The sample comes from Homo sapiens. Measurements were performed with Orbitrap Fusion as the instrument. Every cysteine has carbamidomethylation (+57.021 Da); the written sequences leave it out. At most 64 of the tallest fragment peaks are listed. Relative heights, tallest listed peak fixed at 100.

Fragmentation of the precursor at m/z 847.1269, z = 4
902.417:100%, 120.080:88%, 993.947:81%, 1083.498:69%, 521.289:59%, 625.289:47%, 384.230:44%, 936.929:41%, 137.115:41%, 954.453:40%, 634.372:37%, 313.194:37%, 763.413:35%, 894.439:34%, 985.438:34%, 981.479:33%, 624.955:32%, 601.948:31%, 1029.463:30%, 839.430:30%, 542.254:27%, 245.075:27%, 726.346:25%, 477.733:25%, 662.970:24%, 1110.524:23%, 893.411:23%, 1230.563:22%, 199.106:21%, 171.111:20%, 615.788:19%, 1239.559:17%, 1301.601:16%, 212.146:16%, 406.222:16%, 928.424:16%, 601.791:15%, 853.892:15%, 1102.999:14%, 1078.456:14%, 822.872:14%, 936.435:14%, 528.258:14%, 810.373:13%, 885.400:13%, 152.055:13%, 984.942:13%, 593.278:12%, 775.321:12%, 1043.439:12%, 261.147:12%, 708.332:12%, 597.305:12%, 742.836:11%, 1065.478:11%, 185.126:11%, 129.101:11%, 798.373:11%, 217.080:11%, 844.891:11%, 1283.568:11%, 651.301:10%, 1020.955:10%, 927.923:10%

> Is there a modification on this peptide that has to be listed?
Yes, the peptide carries a heavy SILAC label on K4, phosphorylation on S13, a heavy SILAC label on K18 and a heavy SILAC label on K29.

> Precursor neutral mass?
3384.478 Da [(m/z − 1.00728) × 4].

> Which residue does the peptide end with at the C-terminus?
Lysine (K)

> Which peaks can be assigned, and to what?
120.08: imm F, 137.12: y1-H2O, 171.11: a2, 199.11: b2, 212.15: y2, 217.08: SE internal, 245.08: DE internal, 261.15: y5++, 313.19: y3, 384.23: y4, 477.73: b8++, 521.29: y5, 528.26: FK[Label:13C(6)15N(2)]DE internal, 542.25: b9++, 597.31: b5, 601.95: y16+++, 615.79: b10++, 634.37: y6, 651.30: b11++, 708.33: b12++, 726.35: b6, 742.84: b13-H3PO4++, 763.41: y7, 810.37: y14++, 839.43: b7, 844.89: y15-H2O++, 853.89: y15++, 893.41: y16-H2O++, 902.42: y16++, 936.44: b8-H2O, 936.93: y17-H3PO4++, 954.45: b8, 981.48: y9, 993.95: y18-H3PO4++, 1029.46: y19-H3PO4++, 1065.48: b9-H2O, 1078.46: y19++, 1083.50: b9, 1103.00: y20-H3PO4++, 1110.52: y10, 1230.56: b10, 1239.56: y11, 1301.60: b11

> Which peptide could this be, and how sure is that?
TPFK[Label:13C(6)15N(2)]DEIDEFANS[Phospho]PSEDK[Label:13C(6)15N(2)]EESMEIHATGK[Label:13C(6)15N(2)] (highly likely, 95%)